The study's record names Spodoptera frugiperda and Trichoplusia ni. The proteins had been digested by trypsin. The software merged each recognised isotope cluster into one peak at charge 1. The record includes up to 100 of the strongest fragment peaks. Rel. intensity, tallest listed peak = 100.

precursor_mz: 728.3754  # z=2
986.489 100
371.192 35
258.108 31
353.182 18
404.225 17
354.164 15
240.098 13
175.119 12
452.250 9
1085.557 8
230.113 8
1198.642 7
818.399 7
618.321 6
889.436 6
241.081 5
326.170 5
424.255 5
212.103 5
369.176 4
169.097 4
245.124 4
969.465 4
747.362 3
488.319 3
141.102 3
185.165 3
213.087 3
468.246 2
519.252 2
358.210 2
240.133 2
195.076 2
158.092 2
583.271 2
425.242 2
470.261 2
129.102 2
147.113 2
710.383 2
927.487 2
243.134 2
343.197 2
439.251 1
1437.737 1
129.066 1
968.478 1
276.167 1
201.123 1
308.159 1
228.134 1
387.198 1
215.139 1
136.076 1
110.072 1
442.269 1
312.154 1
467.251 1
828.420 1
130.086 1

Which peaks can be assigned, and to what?
y1 = 175.12 | y2 = 276.17 | y3 = 404.23 | y4 = 519.25 | y5 = 618.32 | y6 = 747.36 | y7 = 818.40 | y8 = 889.44 | y9 = 986.49 | y10 = 1085.56 | y11 = 1198.64 | b2 = 258.11 | b3 = 371.19 | b4 = 470.26 | y1-NH3 = 158.09 | y3-NH3 = 387.20 | y9-H2O = 968.48 | y9-NH3 = 969.47 | b2-H2O = 240.10 | b2-NH3 = 241.08 | b3-H2O = 353.18 | b3-NH3 = 354.16 | b4-H2O = 452.25 | a2 = 230.11 | a3 = 343.20 | a4 = 442.27 | internal PA-CO = 141.10 | internal PA = 169.10 | internal EL-CO = 215.14 | internal PAA = 240.13 | internal EL = 243.13 | internal PAAE = 369.18 | internal PAAEV = 468.25 | internal PAAEVD = 583.27

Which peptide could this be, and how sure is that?
QELVPAAEVDQTR
Estimated confidence: 99%

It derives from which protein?
Activator of 90 kDa heat shock protein ATPase homolog 1 (LOC118276243, A0A2H1WIS9, Spodoptera frugiperda), residues 308 to 320.